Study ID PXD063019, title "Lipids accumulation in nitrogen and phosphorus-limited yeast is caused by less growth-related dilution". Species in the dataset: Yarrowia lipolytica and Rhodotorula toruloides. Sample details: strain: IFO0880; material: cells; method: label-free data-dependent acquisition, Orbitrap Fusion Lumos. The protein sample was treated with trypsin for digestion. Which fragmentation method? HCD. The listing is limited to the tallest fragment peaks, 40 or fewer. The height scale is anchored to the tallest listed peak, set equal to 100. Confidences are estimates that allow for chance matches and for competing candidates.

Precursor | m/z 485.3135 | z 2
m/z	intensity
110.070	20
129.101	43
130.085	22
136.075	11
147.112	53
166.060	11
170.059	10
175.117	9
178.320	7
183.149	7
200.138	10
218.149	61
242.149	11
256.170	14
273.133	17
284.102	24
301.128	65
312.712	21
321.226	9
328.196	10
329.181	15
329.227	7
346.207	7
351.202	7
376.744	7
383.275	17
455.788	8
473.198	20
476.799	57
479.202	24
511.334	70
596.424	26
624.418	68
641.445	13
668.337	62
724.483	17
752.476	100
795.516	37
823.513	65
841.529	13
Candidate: RILQLQAK - 99%
PTMs: none; Molecular formula: C43H80N14O11; Theoretical neutral mass: 968.6131 Da; Mass error: -0.7 ppm; Share of listed intensity explained: 68%; Bonds covered: 5 of 7; Precursor neutral mass: 968.612 Da; Order taken from the database: R1-L3
Fragment assignments:
147.112,y1
218.149,y2
346.207,y3
383.275,b3
511.334,b4
256.170,b4++
624.418,b5
312.712,b5++
752.476,b6
376.744,b6++
823.513,b7
129.101,y1-H2O
130.085,y1-NH3
200.138,y2-H2O
328.196,y3-H2O
329.181,y3-NH3
596.424,a5
724.483,a6
795.516,a7
476.799,prec-NH3++
242.149,int(LQ)